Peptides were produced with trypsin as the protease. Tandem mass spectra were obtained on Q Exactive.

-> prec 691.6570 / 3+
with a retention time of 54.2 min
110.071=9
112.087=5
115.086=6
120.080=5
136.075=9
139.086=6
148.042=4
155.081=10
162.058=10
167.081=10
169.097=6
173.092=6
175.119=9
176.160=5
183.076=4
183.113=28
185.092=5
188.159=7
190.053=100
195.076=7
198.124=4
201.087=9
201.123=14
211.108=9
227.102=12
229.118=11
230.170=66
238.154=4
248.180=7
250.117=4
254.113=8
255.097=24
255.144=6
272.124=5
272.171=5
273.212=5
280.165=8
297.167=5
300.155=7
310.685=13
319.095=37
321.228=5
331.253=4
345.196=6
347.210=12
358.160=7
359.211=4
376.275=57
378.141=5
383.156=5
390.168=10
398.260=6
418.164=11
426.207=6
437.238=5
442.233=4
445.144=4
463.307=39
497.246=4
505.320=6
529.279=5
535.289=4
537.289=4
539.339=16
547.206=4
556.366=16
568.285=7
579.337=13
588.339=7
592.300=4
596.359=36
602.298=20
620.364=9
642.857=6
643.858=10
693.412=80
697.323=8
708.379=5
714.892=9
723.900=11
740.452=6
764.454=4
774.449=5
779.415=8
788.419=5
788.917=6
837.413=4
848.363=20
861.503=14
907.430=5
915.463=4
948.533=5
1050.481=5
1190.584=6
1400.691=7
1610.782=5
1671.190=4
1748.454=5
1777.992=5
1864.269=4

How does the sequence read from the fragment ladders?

Precursor m/z = 691.6570, charge = 3+, neutral mass = 2071.949 Da.

In the y series, reading runs from the C-terminus and begins at water plus a proton (19.018):
y1 376.275: +357.257 = K(+229.16)
y2 539.339: +163.064 = Y
y3 596.359: +57.020 = G
y4 693.412: +97.053 = P
y5 764.454: +71.042 = A
y6 861.503: +97.049 = P
Remaining mass between the last y ion and MH+: 1211.45 = an unresolved gap

Reading from the N-terminal end, the b series starts at a proton (1.007):
b1 190.053: +189.046 = M(+15.99) with the terminal +42.01
b2 319.095: +129.042 = E
b3 418.164: +99.069 = V
b4 547.206: +129.042 = E

The complement of y 861.503 lies 665.25 from b 547.206: an unresolved gap

What the steps support is [Acetyl]-M[Oxidation]EVE[gap 665.25]PAPGYK[TMT6plex]; they leave the rest open.

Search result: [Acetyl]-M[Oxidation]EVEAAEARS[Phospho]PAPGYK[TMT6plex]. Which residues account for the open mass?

665.25 = AAEARS[Phospho] (calculated 665.253)
Whole peptide: calculated 2071.949 Da, measured 2071.949.

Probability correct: 0.99
Peak assignments:
y1+	376.275
y2+	539.339
y3+	596.359
y4+	693.412
y4++	347.210
y5+	764.454
y6+	861.503
b1+	190.053
b2+	319.095
b3+	418.164
b4+	547.206
y3-NH3+	579.337
y10-H3PO4++	643.858
y12-H3PO4++	714.892
y13-H3PO4++	779.415
b2-CH4SO+	255.097
a1+	162.058
a3+	390.168
internal-EAA-H2O	254.113
internal-EAA	272.124
internal-VEA	300.155
internal-EVE	358.160
imm. R-NH3	112.087
imm. Y	136.075
tag ion	230.170